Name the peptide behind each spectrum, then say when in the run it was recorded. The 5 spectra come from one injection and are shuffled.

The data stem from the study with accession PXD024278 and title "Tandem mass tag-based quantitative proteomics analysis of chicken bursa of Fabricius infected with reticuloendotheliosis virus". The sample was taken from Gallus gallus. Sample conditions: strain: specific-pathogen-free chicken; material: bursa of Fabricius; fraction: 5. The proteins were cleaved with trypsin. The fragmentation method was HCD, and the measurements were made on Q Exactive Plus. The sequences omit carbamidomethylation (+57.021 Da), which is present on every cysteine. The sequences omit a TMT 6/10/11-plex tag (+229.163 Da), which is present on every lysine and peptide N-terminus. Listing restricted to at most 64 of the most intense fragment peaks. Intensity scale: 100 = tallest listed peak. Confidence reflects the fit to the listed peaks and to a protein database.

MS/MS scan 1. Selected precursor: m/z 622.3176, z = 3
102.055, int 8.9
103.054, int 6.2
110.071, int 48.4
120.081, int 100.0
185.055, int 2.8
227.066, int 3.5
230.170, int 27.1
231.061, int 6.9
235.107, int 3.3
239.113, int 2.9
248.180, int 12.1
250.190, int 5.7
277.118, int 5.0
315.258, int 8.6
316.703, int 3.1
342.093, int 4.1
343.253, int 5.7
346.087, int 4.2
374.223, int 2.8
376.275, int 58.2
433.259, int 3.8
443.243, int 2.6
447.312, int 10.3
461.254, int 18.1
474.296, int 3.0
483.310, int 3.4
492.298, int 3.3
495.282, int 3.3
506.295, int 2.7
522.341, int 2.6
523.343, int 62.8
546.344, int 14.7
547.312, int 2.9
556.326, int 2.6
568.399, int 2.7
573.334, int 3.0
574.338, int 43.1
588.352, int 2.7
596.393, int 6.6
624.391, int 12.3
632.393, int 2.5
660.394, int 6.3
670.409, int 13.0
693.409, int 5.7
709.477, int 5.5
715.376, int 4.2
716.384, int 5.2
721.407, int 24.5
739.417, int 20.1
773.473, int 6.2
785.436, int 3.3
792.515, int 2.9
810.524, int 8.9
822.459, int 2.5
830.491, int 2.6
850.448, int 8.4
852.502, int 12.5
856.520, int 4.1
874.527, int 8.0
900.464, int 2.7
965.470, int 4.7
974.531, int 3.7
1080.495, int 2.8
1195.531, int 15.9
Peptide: GSSLFEDDDFFK
Est. probability: 0.99
Assignments:
102.055, int 8.9 <imm. E>
103.054, int 6.2 <?>
110.071, int 48.4 <?>
120.081, int 100.0 <imm. F>
185.055, int 2.8 <?>
227.066, int 3.5 <?>
230.170, int 27.1 <intact tag>
231.061, int 6.9 <internal-DD>
235.107, int 3.3 <?>
239.113, int 2.9 <?>
248.180, int 12.1 <?>
250.190, int 5.7 <?>
277.118, int 5.0 <internal-FE>
315.258, int 8.6 <?>
316.703, int 3.1 <?>
342.093, int 4.1 <?>
343.253, int 5.7 <?>
346.087, int 4.2 <internal-DDD>
374.223, int 2.8 <b_2>
376.275, int 58.2 <y_1>
433.259, int 3.8 <a_3>
443.243, int 2.6 <b_3-H2O>
447.312, int 10.3 <?>
461.254, int 18.1 <b_3>
474.296, int 3.0 <?>
483.310, int 3.4 <?>
492.298, int 3.3 <?>
495.282, int 3.3 <?>
506.295, int 2.7 <?>
522.341, int 2.6 <?>
523.343, int 62.8 <y_2>
546.344, int 14.7 <a_4>
547.312, int 2.9 <?>
556.326, int 2.6 <b_4-H2O>
568.399, int 2.7 <?>
573.334, int 3.0 <?>
574.338, int 43.1 <b_4>
588.352, int 2.7 <?>
596.393, int 6.6 <?>
624.391, int 12.3 <?>
632.393, int 2.5 <?>
660.394, int 6.3 <?>
670.409, int 13.0 <y_3>
693.409, int 5.7 <a_5>
709.477, int 5.5 <?>
715.376, int 4.2 <?>
716.384, int 5.2 <?>
721.407, int 24.5 <b_5>
739.417, int 20.1 <?>
773.473, int 6.2 <?>
785.436, int 3.3 <y_4>
792.515, int 2.9 <?>
810.524, int 8.9 <?>
822.459, int 2.5 <a_6>
830.491, int 2.6 <?>
850.448, int 8.4 <b_6>
852.502, int 12.5 <?>
856.520, int 4.1 <?>
874.527, int 8.0 <?>
900.464, int 2.7 <y_5>
965.470, int 4.7 <b_7>
974.531, int 3.7 <?>
1080.495, int 2.8 <b_8>
1195.531, int 15.9 <b_9>
RT: 30.6 min

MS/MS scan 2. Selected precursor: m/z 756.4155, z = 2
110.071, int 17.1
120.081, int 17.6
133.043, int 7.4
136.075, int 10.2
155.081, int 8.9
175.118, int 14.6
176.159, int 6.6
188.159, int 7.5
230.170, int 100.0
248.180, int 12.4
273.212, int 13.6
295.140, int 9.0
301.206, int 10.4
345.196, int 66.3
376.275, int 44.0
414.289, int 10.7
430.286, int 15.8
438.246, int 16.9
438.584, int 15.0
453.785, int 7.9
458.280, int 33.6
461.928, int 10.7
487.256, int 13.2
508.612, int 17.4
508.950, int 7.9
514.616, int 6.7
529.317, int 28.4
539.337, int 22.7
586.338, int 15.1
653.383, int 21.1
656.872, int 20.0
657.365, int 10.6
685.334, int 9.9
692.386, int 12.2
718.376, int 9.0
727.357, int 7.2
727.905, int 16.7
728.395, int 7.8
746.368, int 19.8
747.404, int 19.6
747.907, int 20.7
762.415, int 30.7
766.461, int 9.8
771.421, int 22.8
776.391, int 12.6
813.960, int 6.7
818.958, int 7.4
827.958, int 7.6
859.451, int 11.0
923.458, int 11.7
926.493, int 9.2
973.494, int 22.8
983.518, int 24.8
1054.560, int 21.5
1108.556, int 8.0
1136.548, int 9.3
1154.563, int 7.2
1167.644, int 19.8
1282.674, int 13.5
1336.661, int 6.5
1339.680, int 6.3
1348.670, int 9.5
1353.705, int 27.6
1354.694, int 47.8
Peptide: DLAGCLNYK
Est. probability: 0.99
Assignments:
110.071, int 17.1 <?>
120.081, int 17.6 <?>
133.043, int 7.4 <imm. C(cam)>
136.075, int 10.2 <imm. Y>
155.081, int 8.9 <?>
175.118, int 14.6 <?>
176.159, int 6.6 <?>
188.159, int 7.5 <?>
230.170, int 100.0 <intact tag>
248.180, int 12.4 <?>
273.212, int 13.6 <?>
295.140, int 9.0 <?>
301.206, int 10.4 <?>
345.196, int 66.3 <b_1>
376.275, int 44.0 <y_1>
414.289, int 10.7 <?>
430.286, int 15.8 <a_2>
438.246, int 16.9 <?>
438.584, int 15.0 <?>
453.785, int 7.9 <?>
458.280, int 33.6 <b_2>
461.928, int 10.7 <?>
487.256, int 13.2 <?>
508.612, int 17.4 <?>
508.950, int 7.9 <?>
514.616, int 6.7 <?>
529.317, int 28.4 <b_3>
539.337, int 22.7 <y_2>
586.338, int 15.1 <b_4>
653.383, int 21.1 <y_3>
656.872, int 20.0 <?>
657.365, int 10.6 <?>
685.334, int 9.9 <?>
692.386, int 12.2 <?>
718.376, int 9.0 <a_5>
727.357, int 7.2 <?>
727.905, int 16.7 <?>
728.395, int 7.8 <?>
746.368, int 19.8 <b_5>
747.404, int 19.6 <precursor-H2O++>
747.907, int 20.7 <precursor-NH3++>
762.415, int 30.7 <?>
766.461, int 9.8 <y_4>
771.421, int 22.8 <?>
776.391, int 12.6 <?>
813.960, int 6.7 <?>
818.958, int 7.4 <?>
827.958, int 7.6 <?>
859.451, int 11.0 <b_6>
923.458, int 11.7 <?>
926.493, int 9.2 <y_5>
973.494, int 22.8 <b_7>
983.518, int 24.8 <y_6>
1054.560, int 21.5 <y_7>
1108.556, int 8.0 <a_8>
1136.548, int 9.3 <b_8>
1154.563, int 7.2 <?>
1167.644, int 19.8 <y_8>
1282.674, int 13.5 <?>
1336.661, int 6.5 <?>
1339.680, int 6.3 <?>
1348.670, int 9.5 <?>
1353.705, int 27.6 <?>
1354.694, int 47.8 <?>
RT: 22.1 min

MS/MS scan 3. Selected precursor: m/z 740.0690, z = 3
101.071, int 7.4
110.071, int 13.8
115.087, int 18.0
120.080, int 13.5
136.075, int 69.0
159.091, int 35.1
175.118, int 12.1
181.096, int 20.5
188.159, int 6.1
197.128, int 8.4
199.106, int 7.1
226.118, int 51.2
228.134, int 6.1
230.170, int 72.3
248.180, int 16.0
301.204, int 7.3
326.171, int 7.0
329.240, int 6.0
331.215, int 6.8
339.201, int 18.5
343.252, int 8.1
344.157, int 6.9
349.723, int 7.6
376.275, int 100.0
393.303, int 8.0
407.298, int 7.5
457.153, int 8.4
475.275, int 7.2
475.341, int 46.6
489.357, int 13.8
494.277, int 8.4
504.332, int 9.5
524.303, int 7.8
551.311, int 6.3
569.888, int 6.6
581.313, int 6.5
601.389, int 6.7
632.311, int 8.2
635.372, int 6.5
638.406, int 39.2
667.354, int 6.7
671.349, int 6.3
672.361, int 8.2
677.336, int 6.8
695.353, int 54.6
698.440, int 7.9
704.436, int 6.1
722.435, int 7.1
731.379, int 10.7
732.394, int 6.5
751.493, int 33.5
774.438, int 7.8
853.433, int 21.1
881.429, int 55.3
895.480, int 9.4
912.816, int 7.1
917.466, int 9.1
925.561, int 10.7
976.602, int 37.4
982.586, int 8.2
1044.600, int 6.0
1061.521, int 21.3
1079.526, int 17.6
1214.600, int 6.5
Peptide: TYSNWPTYPQLYVK
Est. probability: 0.99
Assignments:
101.071, int 7.4 <imm. Q>
110.071, int 13.8 <?>
115.087, int 18.0 <?>
120.080, int 13.5 <?>
136.075, int 69.0 <imm. Y>
159.091, int 35.1 <imm. W>
175.118, int 12.1 <?>
181.096, int 20.5 <internal-PT-H2O>
188.159, int 6.1 <?>
197.128, int 8.4 <?>
199.106, int 7.1 <internal-PT>
226.118, int 51.2 <internal-PQ>
228.134, int 6.1 <?>
230.170, int 72.3 <intact tag>
248.180, int 16.0 <?>
301.204, int 7.3 <?>
326.171, int 7.0 <?>
329.240, int 6.0 <?>
331.215, int 6.8 <b_1>
339.201, int 18.5 <internal-PQL>
343.252, int 8.1 <?>
344.157, int 6.9 <?>
349.723, int 7.6 <?>
376.275, int 100.0 <y_1>
393.303, int 8.0 <?>
407.298, int 7.5 <?>
457.153, int 8.4 <?>
475.275, int 7.2 <?>
475.341, int 46.6 <y_2>
489.357, int 13.8 <?>
494.277, int 8.4 <b_2>
504.332, int 9.5 <?>
524.303, int 7.8 <?>
551.311, int 6.3 <?>
569.888, int 6.6 <?>
581.313, int 6.5 <b_3>
601.389, int 6.7 <?>
632.311, int 8.2 <?>
635.372, int 6.5 <?>
638.406, int 39.2 <y_3>
667.354, int 6.7 <a_4>
671.349, int 6.3 <?>
672.361, int 8.2 <?>
677.336, int 6.8 <b_4-H2O>
695.353, int 54.6 <b_4>
698.440, int 7.9 <?>
704.436, int 6.1 <?>
722.435, int 7.1 <?>
731.379, int 10.7 <?>
732.394, int 6.5 <?>
751.493, int 33.5 <y_4>
774.438, int 7.8 <?>
853.433, int 21.1 <a_5>
881.429, int 55.3 <b_5>
895.480, int 9.4 <?>
912.816, int 7.1 <?>
917.466, int 9.1 <?>
925.561, int 10.7 <?>
976.602, int 37.4 <y_6>
982.586, int 8.2 <?>
1044.600, int 6.0 <?>
1061.521, int 21.3 <b_7-H2O>
1079.526, int 17.6 <b_7>
1214.600, int 6.5 <?>
RT: 29.8 min

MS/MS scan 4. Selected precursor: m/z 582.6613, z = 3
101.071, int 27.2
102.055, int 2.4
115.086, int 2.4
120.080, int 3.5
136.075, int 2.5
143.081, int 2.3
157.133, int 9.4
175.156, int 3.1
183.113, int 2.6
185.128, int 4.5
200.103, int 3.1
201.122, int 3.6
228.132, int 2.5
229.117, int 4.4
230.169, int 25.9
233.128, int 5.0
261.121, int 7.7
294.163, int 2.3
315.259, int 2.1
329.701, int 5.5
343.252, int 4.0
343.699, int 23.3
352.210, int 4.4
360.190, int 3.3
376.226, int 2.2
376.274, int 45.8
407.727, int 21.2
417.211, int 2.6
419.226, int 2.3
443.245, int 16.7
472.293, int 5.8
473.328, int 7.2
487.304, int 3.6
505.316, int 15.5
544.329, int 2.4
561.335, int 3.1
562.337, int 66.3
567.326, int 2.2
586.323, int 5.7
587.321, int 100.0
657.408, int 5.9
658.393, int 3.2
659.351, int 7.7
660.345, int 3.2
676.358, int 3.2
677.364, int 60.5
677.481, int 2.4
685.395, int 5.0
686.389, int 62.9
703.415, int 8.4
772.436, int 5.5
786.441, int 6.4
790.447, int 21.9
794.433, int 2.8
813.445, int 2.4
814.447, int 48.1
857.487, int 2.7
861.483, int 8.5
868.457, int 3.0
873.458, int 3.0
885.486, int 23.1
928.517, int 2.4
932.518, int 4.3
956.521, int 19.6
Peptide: LEDVQAALDGEK
Est. probability: 0.99
Assignments:
101.071, int 27.2 <imm. Q>
102.055, int 2.4 <imm. E>
115.086, int 2.4 <internal-AA-CO>
120.080, int 3.5 <?>
136.075, int 2.5 <?>
143.081, int 2.3 <internal-AA>
157.133, int 9.4 <internal-AL-CO>
175.156, int 3.1 <?>
183.113, int 2.6 <?>
185.128, int 4.5 <internal-AL>
200.103, int 3.1 <internal-QA>
201.122, int 3.6 <internal-LD-CO>
228.132, int 2.5 <internal-VQ>
229.117, int 4.4 <internal-LD>
230.169, int 25.9 <intact tag>
233.128, int 5.0 <?>
261.121, int 7.7 <?>
294.163, int 2.3 <?>
315.259, int 2.1 <a_1>
329.701, int 5.5 <?>
343.252, int 4.0 <b_1>
343.699, int 23.3 <?>
352.210, int 4.4 <?>
360.190, int 3.3 <?>
376.226, int 2.2 <?>
376.274, int 45.8 <y_1>
407.727, int 21.2 <?>
417.211, int 2.6 <?>
419.226, int 2.3 <?>
443.245, int 16.7 <?>
472.293, int 5.8 <b_2>
473.328, int 7.2 <?>
487.304, int 3.6 <y_2-H2O>
505.316, int 15.5 <y_2>
544.329, int 2.4 <y_3-H2O>
561.335, int 3.1 <?>
562.337, int 66.3 <y_3>
567.326, int 2.2 <?>
586.323, int 5.7 <?>
587.321, int 100.0 <b_3>
657.408, int 5.9 <?>
658.393, int 3.2 <a_4>
659.351, int 7.7 <y_4-H2O>
660.345, int 3.2 <?>
676.358, int 3.2 <?>
677.364, int 60.5 <y_4>
677.481, int 2.4 <?>
685.395, int 5.0 <?>
686.389, int 62.9 <b_4>
703.415, int 8.4 <?>
772.436, int 5.5 <y_5-H2O>
786.441, int 6.4 <?>
790.447, int 21.9 <y_5>
794.433, int 2.8 <?>
813.445, int 2.4 <?>
814.447, int 48.1 <b_5>
857.487, int 2.7 <a_6>
861.483, int 8.5 <y_6>
868.457, int 3.0 <b_6-NH3>
873.458, int 3.0 <?>
885.486, int 23.1 <b_6>
928.517, int 2.4 <?>
932.518, int 4.3 <y_7>
956.521, int 19.6 <b_7>
RT: 27.3 min

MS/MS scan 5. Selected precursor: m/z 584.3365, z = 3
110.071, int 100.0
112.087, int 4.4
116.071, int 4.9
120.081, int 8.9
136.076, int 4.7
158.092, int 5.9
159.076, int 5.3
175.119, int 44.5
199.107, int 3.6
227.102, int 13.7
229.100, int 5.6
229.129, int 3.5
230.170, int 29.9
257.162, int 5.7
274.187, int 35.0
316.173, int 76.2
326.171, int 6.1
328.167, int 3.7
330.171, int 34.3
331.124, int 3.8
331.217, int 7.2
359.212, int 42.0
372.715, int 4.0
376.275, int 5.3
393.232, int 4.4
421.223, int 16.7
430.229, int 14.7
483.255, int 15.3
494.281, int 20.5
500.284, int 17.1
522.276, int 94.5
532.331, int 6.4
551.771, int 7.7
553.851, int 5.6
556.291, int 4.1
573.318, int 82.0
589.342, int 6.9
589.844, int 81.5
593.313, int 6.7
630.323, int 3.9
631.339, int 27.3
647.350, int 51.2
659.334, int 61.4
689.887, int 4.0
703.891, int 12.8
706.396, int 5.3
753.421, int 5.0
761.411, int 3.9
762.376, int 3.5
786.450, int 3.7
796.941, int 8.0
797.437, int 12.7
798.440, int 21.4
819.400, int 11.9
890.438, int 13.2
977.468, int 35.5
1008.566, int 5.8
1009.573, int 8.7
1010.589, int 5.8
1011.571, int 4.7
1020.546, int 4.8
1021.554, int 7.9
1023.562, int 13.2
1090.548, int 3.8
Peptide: YEALKDPMVAR
Est. probability: 0.99
Assignments:
110.071, int 100.0 <?>
112.087, int 4.4 <imm. R-NH3>
116.071, int 4.9 <?>
120.081, int 8.9 <?>
136.076, int 4.7 <imm. Y>
158.092, int 5.9 <y_1-NH3>
159.076, int 5.3 <?>
175.119, int 44.5 <y_1>
199.107, int 3.6 <?>
227.102, int 13.7 <?>
229.100, int 5.6 <?>
229.129, int 3.5 <y_2-NH3>
230.170, int 29.9 <intact tag>
257.162, int 5.7 <?>
274.187, int 35.0 <?>
316.173, int 76.2 <?>
326.171, int 6.1 <?>
328.167, int 3.7 <internal-PMV>
330.171, int 34.3 <?>
331.124, int 3.8 <?>
331.217, int 7.2 <?>
359.212, int 42.0 <?>
372.715, int 4.0 <?>
376.275, int 5.3 <?>
393.232, int 4.4 <b_1>
421.223, int 16.7 <?>
430.229, int 14.7 <?>
483.255, int 15.3 <?>
494.281, int 20.5 <a_2>
500.284, int 17.1 <?>
522.276, int 94.5 <b_2>
532.331, int 6.4 <b_5++>
551.771, int 7.7 <?>
553.851, int 5.6 <?>
556.291, int 4.1 <y_5-NH3>
573.318, int 82.0 <y_5>
589.342, int 6.9 <?>
589.844, int 81.5 <b_6++>
593.313, int 6.7 <b_3>
630.323, int 3.9 <?>
631.339, int 27.3 <?>
647.350, int 51.2 <?>
659.334, int 61.4 <?>
689.887, int 4.0 <?>
703.891, int 12.8 <b_8++>
706.396, int 5.3 <b_4>
753.421, int 5.0 <b_9++>
761.411, int 3.9 <?>
762.376, int 3.5 <?>
786.450, int 3.7 <?>
796.941, int 8.0 <?>
797.437, int 12.7 <?>
798.440, int 21.4 <?>
819.400, int 11.9 <?>
890.438, int 13.2 <?>
977.468, int 35.5 <?>
1008.566, int 5.8 <?>
1009.573, int 8.7 <?>
1010.589, int 5.8 <?>
1011.571, int 4.7 <?>
1020.546, int 4.8 <?>
1021.554, int 7.9 <?>
1023.562, int 13.2 <?>
1090.548, int 3.8 <?>
Likely interfering peptide: EYHISAGDFPEVR/3 at m/z 583.63, with y_2 274.187, y_4 500.284, y_5 647.350, b_3 659.334, y_6 762.376, y_7 819.400, y_8 890.438, y_9 977.468, y_10 1090.548
RT: 20.8 min